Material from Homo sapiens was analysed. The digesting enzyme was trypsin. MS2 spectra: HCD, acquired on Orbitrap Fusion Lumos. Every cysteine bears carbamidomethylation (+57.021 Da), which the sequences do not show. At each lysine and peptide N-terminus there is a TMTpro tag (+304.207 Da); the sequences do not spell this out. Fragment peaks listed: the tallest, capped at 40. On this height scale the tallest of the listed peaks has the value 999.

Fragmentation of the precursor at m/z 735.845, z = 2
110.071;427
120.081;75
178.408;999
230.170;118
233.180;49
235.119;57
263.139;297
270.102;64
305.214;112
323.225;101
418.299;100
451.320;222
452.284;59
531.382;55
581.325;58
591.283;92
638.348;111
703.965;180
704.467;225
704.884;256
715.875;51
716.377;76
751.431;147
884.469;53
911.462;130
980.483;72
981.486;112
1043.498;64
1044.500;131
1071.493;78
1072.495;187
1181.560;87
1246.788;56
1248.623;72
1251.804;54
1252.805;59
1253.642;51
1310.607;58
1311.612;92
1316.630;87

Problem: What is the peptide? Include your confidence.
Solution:
1. FEGLCCHPF | near certain

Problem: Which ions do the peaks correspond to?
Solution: immonium H = 110.071 | immonium F = 120.081 | y2 = 263.139 | intact tag = 305.214 | b1 = 452.284 | b2 = 581.325 | b3 = 638.348 | b4 = 751.431 | b5 = 911.462 | a6 = 1043.498 | b6 = 1071.493

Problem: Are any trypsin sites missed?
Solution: There are none.

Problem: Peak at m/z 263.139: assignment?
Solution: The signal at m/z 263.139 corresponds to y2, namely the last 2 residues (PF), charge 1+.

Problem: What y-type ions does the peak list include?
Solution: y2.

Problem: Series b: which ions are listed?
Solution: b1, b2, b3, b4, b5 and b6.